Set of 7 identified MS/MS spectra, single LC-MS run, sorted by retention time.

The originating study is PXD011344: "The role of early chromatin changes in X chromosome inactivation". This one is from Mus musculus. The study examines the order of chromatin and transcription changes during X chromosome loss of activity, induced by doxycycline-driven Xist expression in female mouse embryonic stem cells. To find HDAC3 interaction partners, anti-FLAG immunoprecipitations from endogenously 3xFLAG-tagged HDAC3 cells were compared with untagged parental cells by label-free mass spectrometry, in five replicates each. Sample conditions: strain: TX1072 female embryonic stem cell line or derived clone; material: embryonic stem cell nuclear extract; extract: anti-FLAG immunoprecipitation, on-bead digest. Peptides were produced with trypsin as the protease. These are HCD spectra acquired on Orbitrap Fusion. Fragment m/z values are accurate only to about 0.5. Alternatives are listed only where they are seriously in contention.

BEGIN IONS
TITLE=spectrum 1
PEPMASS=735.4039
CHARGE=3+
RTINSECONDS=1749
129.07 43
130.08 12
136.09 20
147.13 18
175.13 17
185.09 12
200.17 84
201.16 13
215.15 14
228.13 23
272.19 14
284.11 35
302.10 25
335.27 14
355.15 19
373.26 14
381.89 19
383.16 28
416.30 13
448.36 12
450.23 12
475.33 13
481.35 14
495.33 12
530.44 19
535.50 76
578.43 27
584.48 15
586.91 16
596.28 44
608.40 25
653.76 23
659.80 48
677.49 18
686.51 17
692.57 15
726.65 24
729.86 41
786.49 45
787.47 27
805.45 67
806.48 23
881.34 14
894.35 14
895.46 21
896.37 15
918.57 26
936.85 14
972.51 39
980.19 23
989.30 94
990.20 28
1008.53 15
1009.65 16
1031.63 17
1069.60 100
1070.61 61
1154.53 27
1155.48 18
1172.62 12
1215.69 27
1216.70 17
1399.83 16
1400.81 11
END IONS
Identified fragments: [(147.13, "y1"), (335.27, "y3"), (918.57, "y8"), (1031.63, "y9"), (1215.69, "y11"), (608.40, "y11^2"), (989.30, "y18^2"), (659.80, "y18^3"), (228.13, "b2"), (677.49, "b6"), (129.07, "y1-H2O"), (980.19, "y18-H2O^2"), (972.51, "b9-NH3"), (578.43, "b11-H2O^2"), (200.17, "a2"), (805.45, "y7 or b7"), (1399.83, "y13 or b13"), (1216.70, "y11 isotope")]
Best candidate: NLPSHKQPSPSLITQLQSTK (90%)

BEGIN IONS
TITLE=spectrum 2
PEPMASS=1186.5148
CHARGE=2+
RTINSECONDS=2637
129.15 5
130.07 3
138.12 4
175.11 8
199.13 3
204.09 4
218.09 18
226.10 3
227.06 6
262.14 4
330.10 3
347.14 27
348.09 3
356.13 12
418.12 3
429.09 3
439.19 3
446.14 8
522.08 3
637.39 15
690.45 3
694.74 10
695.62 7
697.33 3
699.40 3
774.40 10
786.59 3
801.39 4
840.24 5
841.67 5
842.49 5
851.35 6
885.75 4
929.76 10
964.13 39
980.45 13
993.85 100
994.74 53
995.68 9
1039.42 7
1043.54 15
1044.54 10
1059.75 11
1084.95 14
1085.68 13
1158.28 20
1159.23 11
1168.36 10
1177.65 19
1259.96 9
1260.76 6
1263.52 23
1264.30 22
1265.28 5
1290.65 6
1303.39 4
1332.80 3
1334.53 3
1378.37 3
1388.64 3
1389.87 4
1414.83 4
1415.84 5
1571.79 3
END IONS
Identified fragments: [(439.19, "y3"), (637.39, "y5"), (774.40, "y6"), (1571.79, "y13"), (786.59, "y13^2"), (964.13, "y16^2"), (218.09, "b2"), (347.14, "b3"), (446.14, "b4"), (801.39, "b7"), (129.15, "y1-H2O"), (330.10, "b3-NH3"), (429.09, "b4-NH3"), (418.12, "a4"), (1177.65, "precursor-H2O^2")]
Best candidate: NCEVPEEPEDEDLVHPTYEK (90%)

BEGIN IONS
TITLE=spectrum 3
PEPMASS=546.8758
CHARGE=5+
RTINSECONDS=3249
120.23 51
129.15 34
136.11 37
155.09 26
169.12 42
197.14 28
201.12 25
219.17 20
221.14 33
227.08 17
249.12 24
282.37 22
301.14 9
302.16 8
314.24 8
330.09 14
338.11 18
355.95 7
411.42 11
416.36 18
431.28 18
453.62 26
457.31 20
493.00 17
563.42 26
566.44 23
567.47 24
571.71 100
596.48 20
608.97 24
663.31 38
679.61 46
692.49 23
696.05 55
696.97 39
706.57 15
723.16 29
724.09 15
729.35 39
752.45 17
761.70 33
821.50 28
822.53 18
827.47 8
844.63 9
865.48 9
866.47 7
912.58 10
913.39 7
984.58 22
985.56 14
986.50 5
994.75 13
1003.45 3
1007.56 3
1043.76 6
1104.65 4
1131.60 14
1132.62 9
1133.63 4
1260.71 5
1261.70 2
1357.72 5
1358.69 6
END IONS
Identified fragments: [(416.36, "y3"), (563.42, "y4"), (282.37, "y4^2"), (692.49, "y5"), (821.50, "y6"), (411.42, "y6^2"), (984.58, "y7"), (493.00, "y7^2"), (1131.60, "y8"), (566.44, "y8^2"), (1260.71, "y9"), (1357.72, "y10"), (679.61, "y10^2"), (723.16, "y11^2"), (912.58, "y14^2"), (608.97, "y14^3"), (663.31, "y15^3"), (1043.76, "y16^2"), (696.05, "y16^3"), (729.35, "y17^3"), (761.70, "y18^3"), (201.12, "b2"), (330.09, "b3-H2O"), (431.28, "b4-H2O"), (120.23, "F immonium"), (136.11, "Y immonium"), (822.53, "y6 isotope"), (985.56, "y7 isotope"), (1132.62, "y8 isotope"), (1261.70, "y9 isotope")]
Best candidate: EAFTPVVYHNKSPEFYEEFKLR (99%)

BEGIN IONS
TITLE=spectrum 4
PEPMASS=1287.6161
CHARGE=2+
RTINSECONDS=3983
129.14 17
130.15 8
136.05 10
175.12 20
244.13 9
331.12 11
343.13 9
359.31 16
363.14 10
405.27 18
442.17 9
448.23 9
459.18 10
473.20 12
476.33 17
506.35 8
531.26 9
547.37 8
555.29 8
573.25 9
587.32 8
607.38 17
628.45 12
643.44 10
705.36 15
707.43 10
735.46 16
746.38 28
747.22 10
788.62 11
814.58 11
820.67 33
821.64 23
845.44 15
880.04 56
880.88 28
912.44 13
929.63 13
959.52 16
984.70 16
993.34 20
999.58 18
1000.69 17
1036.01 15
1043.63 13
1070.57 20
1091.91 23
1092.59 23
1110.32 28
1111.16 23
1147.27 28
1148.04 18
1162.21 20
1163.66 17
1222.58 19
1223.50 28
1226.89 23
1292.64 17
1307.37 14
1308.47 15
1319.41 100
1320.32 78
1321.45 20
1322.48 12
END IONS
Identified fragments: [(175.12, "y1"), (359.31, "y3"), (473.20, "y4"), (746.38, "y7"), (845.44, "y8"), (959.52, "y9"), (1292.64, "y12"), (984.70, "y18^2"), (405.27, "b3"), (476.33, "b4"), (607.38, "b5"), (735.46, "b6"), (244.13, "y2-H2O"), (459.18, "b4-NH3"), (448.23, "a4"), (707.43, "a6"), (136.05, "Y immonium"), (747.22, "y7 isotope")]
Best candidate: LYQAMQPVYTSGIYNVGSENPSR (99%)

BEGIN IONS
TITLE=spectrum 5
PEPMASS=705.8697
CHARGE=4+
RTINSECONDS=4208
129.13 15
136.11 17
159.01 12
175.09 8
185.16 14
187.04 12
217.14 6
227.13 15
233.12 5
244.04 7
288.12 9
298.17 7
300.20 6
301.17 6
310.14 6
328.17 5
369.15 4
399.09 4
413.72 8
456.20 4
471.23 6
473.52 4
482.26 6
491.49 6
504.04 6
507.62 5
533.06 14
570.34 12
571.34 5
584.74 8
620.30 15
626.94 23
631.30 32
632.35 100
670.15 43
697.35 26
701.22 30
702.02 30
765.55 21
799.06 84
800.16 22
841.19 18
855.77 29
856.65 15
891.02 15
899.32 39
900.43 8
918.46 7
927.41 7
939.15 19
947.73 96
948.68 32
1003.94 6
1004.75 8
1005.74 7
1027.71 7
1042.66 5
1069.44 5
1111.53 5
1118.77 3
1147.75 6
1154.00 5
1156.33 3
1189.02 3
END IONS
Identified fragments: [(175.09, "y1"), (620.30, "y12^2"), (799.06, "y16^2"), (533.06, "y16^3"), (855.77, "y17^2"), (899.32, "y18^2"), (947.73, "y19^2"), (1003.94, "y20^2"), (670.15, "y20^3"), (1147.75, "y23^2"), (765.55, "y23^3"), (841.19, "y25^3"), (187.04, "b2"), (244.04, "b3"), (927.41, "b10"), (1111.53, "b12"), (159.01, "a2"), (632.35, "y19^3 or b14-H2O^2"), (701.22, "precursor-H2O^4")]
Best candidate: ADGGPETGELPSIGEATAALALAGRRPSR (99%)

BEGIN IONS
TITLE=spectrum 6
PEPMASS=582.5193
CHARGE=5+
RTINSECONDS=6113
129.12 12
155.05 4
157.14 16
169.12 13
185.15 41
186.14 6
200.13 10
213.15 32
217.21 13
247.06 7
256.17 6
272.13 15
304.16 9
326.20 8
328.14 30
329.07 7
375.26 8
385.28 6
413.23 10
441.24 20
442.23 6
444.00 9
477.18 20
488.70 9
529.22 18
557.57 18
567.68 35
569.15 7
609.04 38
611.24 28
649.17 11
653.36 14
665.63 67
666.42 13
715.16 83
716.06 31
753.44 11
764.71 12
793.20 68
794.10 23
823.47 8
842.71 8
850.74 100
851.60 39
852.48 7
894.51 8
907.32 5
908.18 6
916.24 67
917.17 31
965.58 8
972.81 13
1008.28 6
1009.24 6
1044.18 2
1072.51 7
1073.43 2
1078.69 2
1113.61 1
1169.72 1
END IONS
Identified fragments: [(272.13, "y2"), (488.70, "y8^2"), (1113.61, "y9"), (557.57, "y9^2"), (609.04, "y10^2"), (665.63, "y11^2"), (764.71, "y13^2"), (793.20, "y14^2"), (529.22, "y14^3"), (850.74, "y15^2"), (567.68, "y15^3"), (916.24, "y16^2"), (611.24, "y16^3"), (972.81, "y17^2"), (1008.28, "y18^2"), (1072.51, "y20^2"), (213.15, "b2"), (326.20, "b3"), (653.36, "b6"), (823.47, "b8"), (894.51, "b9"), (965.58, "b10"), (1078.69, "b11"), (157.14, "y1-H2O"), (185.15, "a2"), (715.16, "y20^3 or y12^2")]
Best candidate: VILPDDIGAALMDGVVLCHLANHIRPR (99%)

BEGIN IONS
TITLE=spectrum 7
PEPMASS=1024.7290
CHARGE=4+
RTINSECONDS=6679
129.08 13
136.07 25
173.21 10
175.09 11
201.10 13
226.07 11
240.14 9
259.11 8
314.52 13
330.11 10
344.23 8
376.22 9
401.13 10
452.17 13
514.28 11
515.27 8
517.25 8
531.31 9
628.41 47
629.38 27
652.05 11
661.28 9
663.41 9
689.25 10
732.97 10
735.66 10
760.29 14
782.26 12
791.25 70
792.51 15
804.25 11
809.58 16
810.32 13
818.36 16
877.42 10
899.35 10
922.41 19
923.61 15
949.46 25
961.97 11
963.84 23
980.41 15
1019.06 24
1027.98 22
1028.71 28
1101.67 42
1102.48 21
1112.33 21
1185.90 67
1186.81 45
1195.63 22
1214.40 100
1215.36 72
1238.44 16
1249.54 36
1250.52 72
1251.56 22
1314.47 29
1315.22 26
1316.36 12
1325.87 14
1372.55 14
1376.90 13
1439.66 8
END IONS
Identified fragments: [(452.17, "y4"), (1195.63, "y11"), (1027.98, "y18^2"), (1101.67, "y19^2"), (1185.90, "y21^2"), (1214.40, "y22^2"), (1249.54, "y23^2"), (1314.47, "y24^2"), (344.23, "b4"), (689.25, "b7"), (818.36, "b8"), (949.46, "b9"), (1112.33, "b10"), (877.42, "y8-H2O"), (240.14, "b3-NH3"), (661.28, "a7"), (136.07, "Y immonium")]
Best candidate: AGQSSEEEMYNNEEAGPAFEEFLDLLGDKVCLKGFTK (90%)